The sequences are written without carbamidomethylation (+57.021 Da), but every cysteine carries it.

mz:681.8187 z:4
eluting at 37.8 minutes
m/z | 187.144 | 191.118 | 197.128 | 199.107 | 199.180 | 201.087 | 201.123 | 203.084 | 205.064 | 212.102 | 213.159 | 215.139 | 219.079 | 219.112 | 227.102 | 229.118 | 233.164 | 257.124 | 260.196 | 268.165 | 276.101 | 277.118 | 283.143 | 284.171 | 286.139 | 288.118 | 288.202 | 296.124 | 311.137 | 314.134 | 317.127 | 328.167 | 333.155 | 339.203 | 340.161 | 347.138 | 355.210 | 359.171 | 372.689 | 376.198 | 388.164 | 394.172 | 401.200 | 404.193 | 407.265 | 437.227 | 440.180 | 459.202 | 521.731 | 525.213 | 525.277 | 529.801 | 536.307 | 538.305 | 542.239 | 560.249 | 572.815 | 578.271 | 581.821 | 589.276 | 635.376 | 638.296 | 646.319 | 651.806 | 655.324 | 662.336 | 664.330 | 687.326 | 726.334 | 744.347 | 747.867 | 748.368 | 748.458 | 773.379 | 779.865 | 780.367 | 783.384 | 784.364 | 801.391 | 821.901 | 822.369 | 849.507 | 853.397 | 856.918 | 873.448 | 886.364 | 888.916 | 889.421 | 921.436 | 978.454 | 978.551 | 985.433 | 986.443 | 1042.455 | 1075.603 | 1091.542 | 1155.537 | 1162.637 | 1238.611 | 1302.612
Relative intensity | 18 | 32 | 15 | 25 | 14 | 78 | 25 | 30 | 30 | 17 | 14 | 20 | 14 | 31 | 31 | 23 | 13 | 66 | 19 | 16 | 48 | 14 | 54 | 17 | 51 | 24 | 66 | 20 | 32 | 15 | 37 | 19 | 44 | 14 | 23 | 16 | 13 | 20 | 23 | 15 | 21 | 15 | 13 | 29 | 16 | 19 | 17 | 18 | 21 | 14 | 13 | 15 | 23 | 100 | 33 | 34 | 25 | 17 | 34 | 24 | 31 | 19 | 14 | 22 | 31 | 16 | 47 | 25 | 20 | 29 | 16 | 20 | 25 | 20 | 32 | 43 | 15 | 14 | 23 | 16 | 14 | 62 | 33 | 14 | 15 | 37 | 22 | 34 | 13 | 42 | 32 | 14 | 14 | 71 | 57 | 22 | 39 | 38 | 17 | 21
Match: MANAATIAGM(ox)AFANAFLGVCHSM(ox)AHK
Probability: 99%
Modified residues: oxidation on M10 and oxidation on M23; Error: +0.6 ppm; Bonds covered: 20 of 25; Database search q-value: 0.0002; Precursor neutral mass: 2723.246 Da
Fragment annotation: 203.084 b2 | 257.124 int. ANA | 276.101 int. AGM(ox) | 284.171 y2 | 286.139 y5-H2O²⁺ | 296.124 y7³⁺ | 317.127 b3 | 333.155 int. FAN | 347.138 int. AGM(ox)A | 355.210 y3 | 388.164 b4 | 404.193 int. AFAN | 459.202 b5 | 521.731 y9²⁺ | 525.277 y5-CH4SO | 542.239 b6-H2O | 560.249 b6 | 578.271 y10²⁺ | 589.276 y5 | 651.806 y11²⁺ | 655.324 b7-H2O | 662.336 y6-CH4SO | 687.326 y12²⁺ | 726.334 y6 | 744.347 y13²⁺ | 747.867 y14-CH4SO²⁺ | 748.368 y14-CH4SO²⁺ 13C | 779.865 y14²⁺ | 780.367 y14²⁺ 13C | 783.384 b9-H2O | 784.364 b9-NH3 | 801.391 b9 | 822.369 y7-CH4SO | 853.397 y15²⁺ | 856.918 y16-CH4SO²⁺ | 886.364 y7 | 888.916 y16²⁺ | 889.421 y16²⁺ 13C | 921.436 y8-CH4SO | 978.454 y9-CH4SO | 985.433 y8 | 986.443 y8 13C | 1042.455 y9 | 1091.542 y10-CH4SO | 1155.537 y10 | 1238.611 y11-CH4SO | 1302.612 y11

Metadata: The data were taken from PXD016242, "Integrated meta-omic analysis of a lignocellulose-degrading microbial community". Experimental condition: organism: SEM1b microbial consortium (Ruminiclostridium thermocellum, Coprothermobacter proteolyticus, Methanothermobacter thermautotrophicus and others); material: cells from culture; medium: spruce cellulose medium; time: 13 h. The proteins were cleaved with trypsin. These are HCD spectra acquired on Q Exactive.